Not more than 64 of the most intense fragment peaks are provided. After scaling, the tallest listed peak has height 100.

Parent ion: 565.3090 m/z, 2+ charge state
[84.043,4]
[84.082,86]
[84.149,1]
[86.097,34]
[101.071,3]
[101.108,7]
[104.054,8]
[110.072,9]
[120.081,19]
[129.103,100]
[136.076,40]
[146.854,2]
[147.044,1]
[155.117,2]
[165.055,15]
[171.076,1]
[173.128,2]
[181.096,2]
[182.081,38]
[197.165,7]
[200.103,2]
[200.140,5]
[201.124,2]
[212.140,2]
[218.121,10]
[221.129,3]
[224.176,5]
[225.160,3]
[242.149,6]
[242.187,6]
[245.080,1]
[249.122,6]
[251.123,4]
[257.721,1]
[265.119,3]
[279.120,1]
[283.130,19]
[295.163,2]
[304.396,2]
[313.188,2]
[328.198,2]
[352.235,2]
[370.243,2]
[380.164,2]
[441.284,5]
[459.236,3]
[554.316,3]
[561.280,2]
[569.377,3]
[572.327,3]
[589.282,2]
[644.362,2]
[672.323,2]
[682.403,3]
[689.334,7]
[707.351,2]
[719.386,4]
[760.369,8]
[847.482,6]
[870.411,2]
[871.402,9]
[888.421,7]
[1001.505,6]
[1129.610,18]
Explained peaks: immonium Q-17 (84.04); immonium K-17 (84.08); immonium L/I (86.10); immonium Q (101.07); a1 (101.11); immonium M (104.05); immonium F (120.08); immonium Y (136.08); y1 (182.08); internal QA (200.10); internal AK (200.14); b4-18^2 (212.14); internal FT-28 (221.13); b2-18 (224.18); b2-17 (225.16); internal LQ (242.15); b2 (242.19); internal FT (249.12); y2-18 (265.12); y2 (283.13); internal LQA (313.19); internal QAK (328.20); b3-18 (352.24); b3 (370.24); internal MFT (380.16); b4 (441.28); internal QAKM (459.24); b5 (569.38); b6-18 (682.40); y5 (689.33); y6 (760.37); b7 (847.48); y7-18 (870.41); y7-17 (871.40); y7 (888.42); y8 (1001.51); p (1129.61)
Peptide: KLQAKMFTY
Conf.: 99%
Modified residues: none
Formula: C53H84N12O13S
Error: +2.9 ppm
Bond coverage: 7 of 8
Neutral mass: 1128.603 Da

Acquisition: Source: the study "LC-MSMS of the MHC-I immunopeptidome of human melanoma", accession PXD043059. Sample origin: Homo sapiens. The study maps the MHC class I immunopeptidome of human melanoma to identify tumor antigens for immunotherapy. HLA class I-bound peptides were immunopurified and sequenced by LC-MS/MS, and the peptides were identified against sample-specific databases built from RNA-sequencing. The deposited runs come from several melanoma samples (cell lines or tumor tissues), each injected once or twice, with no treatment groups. Conditions of this sample: extract: MHC class I immunoprecipitated peptides. Note that the peptides were measured with no protease digestion. Instrument = orbitrap.